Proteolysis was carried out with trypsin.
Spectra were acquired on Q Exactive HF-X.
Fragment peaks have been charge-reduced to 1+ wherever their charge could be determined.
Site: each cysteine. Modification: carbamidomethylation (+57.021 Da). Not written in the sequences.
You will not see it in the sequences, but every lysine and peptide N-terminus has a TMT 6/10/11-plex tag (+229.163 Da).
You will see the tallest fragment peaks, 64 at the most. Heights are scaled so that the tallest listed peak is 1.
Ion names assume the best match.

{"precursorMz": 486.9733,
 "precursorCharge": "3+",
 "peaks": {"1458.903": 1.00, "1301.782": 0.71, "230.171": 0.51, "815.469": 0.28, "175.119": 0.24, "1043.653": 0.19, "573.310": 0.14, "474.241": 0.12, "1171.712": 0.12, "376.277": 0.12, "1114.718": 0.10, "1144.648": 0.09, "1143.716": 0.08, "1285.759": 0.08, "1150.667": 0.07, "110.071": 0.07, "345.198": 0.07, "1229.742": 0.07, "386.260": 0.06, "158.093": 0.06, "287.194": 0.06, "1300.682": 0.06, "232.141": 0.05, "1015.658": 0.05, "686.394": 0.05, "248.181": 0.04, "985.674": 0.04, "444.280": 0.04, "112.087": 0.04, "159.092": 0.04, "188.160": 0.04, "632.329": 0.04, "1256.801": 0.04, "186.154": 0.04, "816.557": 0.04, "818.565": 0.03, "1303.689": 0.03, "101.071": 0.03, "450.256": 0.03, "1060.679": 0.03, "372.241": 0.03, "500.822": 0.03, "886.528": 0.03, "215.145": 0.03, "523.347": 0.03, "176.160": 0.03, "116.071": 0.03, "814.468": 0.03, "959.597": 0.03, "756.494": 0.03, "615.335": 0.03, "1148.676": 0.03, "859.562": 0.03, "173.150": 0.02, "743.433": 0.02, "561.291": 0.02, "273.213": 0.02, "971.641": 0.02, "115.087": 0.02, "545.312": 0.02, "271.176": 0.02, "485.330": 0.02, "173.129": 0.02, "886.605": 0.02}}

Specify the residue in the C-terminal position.
R = arginine.

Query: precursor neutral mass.
Using (m/z − 1.00728) × 3, the mass is 1457.898 Da.

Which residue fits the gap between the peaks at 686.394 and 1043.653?
The gap equals 357.259 and corresponds to lysine (K) with a TMT 6/10/11-plex tag, which has a residue mass of 357.258.

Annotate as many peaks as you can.
101.071 -> Q immonium, 112.087 -> R-NH3 immonium, 158.093 -> y1-NH3, 175.119 -> y1, 230.171 -> whole tag, 271.176 -> y2-NH3, 345.198 -> b1, 474.241 -> b2, 545.312 -> a3, 573.310 -> b3, 686.394 -> b4, 756.494 -> y4-NH3, 886.605 -> y5, 985.674 -> y6, 1015.658 -> a5, 1043.653 -> b5, 1114.718 -> y7, 1143.716 -> a6, 1171.712 -> b6, 1458.903 -> precursor

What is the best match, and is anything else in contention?
DEVIKQLR [near certain, 99%]

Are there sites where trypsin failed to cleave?
The count is 1, after K5.

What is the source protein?
Myosin-10 (MYH10, P35580), residues 1641 to 1648.

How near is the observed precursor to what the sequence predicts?
Calculation gives m/z 486.9730, hence an error of +0.6 ppm.

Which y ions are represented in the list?
y1, y5, y6 and y7.